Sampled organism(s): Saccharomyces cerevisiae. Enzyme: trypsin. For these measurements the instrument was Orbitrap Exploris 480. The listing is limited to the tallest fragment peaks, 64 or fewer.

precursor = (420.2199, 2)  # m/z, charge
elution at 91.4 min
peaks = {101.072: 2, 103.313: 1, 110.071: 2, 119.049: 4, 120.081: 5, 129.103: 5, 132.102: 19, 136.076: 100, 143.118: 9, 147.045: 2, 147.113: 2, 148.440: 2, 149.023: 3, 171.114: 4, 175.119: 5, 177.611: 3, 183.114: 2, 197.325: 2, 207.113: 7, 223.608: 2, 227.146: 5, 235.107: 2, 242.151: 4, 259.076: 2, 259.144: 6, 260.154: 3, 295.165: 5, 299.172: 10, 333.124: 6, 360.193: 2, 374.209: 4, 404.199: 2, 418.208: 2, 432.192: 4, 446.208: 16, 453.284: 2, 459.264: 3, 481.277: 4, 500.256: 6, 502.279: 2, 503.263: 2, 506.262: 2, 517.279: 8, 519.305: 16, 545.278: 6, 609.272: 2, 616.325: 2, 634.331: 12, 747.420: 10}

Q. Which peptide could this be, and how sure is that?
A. LGQM(ox)VYI (0.98)

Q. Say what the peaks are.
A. immonium Q (101.072) | y1 (132.102) | immonium Y (136.076) | a2 (143.118) | b2 (171.114) | y2 (295.165) | b3 (299.172) | internal-GQM(ox) (333.124) | internal-GQM(ox)V (432.192) | b4 (446.208) | b5-CH4SO (481.277) | a5 (517.279) | b5 (545.278)

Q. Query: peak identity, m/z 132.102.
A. That peak, m/z 132.102, is y1: the last residue (I), charge 1+.

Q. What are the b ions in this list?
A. b2, b3, b4 and b5.

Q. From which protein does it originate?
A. Small ribosomal subunit protein mS45 (MRPS35, P53292), residues 339 to 345.

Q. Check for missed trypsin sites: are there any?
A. There are none.